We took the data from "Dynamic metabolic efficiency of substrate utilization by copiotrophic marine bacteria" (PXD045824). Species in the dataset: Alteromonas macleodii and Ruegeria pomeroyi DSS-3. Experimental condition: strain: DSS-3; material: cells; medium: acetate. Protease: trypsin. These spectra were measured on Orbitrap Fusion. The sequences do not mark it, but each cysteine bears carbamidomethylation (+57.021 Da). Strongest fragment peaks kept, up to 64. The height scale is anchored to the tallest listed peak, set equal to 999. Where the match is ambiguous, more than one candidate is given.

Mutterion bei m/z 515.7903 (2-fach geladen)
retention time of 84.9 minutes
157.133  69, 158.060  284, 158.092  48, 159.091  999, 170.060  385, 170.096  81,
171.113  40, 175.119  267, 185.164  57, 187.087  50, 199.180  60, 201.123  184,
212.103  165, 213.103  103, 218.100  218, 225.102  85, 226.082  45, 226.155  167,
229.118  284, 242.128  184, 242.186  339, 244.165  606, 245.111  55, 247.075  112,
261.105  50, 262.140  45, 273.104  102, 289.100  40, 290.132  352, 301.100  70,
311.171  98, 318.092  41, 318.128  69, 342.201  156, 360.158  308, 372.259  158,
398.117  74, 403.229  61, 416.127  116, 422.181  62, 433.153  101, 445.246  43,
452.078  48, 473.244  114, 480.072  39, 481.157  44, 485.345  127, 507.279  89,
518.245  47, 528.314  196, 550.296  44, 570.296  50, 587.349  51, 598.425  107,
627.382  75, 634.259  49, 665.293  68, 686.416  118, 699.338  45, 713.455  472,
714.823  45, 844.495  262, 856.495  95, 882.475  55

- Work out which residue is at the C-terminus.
  Lysine, written K.

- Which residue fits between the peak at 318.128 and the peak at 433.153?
  Difference 115.025, in line with aspartate (D) (residue mass 115.027).

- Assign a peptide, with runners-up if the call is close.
  WMDILKPK
Estimated confidence: confident, 99%

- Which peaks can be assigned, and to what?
  244.17: y2 +PK
372.26: y3 +K
485.35: y4 +L
598.43: y5 +I
713.46: y6 +D
844.50: y7 +M
318.13: b2 +WM
433.15: b3 +D
226.16: y2-H2O
290.13: a2
507.28: precursor-NH3++
342.20: int DIL
360.16: int MDI
473.24: int MDIL
159.09: Imm-W

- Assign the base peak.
  You are looking at Imm-W at m/z 159.091, which corresponds to the immonium ion of tryptophan.

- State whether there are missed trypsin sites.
  No missed cleavages.

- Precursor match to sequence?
  Calculated m/z 515.7913 implies an error of -2.0 ppm.